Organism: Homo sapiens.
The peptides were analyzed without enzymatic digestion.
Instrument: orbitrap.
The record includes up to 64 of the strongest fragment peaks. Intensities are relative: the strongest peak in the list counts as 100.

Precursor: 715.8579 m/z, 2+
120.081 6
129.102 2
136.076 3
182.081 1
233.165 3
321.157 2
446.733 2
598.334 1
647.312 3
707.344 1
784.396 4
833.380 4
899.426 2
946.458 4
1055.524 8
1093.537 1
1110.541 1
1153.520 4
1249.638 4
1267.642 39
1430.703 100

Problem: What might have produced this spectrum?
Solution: FIDRDGEIFRY [firm]

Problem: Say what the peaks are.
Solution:
120.081: imm. F
136.076: imm. Y
182.081: y1
233.165: a2
321.157: y2-NH3
598.334: y4
647.312: b5
707.344: p-NH3^2
784.396: y6
833.380: b7
899.426: y7
946.458: b8
1055.524: y8
1093.537: b9
1153.520: y9-NH3
1249.638: b10
1430.703: p

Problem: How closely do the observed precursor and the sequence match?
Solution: With a calculated m/z of 715.8568, the error comes to +1.6 ppm.